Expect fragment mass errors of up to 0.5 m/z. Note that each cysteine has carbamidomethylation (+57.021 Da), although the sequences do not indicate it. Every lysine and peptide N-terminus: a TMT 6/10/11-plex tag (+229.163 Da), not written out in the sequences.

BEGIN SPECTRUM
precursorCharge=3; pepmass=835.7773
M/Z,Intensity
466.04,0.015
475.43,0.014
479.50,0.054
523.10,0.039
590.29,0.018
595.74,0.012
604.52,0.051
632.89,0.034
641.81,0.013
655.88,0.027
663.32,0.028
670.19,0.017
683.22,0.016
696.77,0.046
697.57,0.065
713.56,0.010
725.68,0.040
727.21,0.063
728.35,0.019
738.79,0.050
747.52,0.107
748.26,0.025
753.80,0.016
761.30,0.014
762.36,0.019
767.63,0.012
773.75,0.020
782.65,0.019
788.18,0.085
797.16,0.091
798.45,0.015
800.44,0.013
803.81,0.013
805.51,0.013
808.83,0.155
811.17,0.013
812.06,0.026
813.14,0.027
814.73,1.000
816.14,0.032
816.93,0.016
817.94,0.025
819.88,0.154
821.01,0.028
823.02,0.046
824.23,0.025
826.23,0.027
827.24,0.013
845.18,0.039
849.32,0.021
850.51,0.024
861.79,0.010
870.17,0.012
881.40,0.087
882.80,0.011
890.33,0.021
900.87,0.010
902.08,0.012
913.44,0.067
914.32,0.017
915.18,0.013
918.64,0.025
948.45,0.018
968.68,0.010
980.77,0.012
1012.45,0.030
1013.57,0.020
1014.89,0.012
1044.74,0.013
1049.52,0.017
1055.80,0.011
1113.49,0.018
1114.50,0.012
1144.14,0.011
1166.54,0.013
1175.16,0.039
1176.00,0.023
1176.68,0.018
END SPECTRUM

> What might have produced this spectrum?
KLQESYGQTVSVGGM[Oxidation]GFSR
Match confidence: confident

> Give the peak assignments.
727.21 = y7, 826.23 = y8, 913.44 = y9, 1012.45 = y10, 604.52 = b6 2+, 632.89 = b7 2+, 747.52 = b9 2+, 797.16 = b10 2+, 918.64 = b13 2+, 788.18 = b10-H2O 2+, 881.40 = b12-H2O 2+ or b12-NH3 2+, 728.35 = y7 isotope, 827.24 = y8 isotope, 914.32 = y9 isotope, 1013.57 = y10 isotope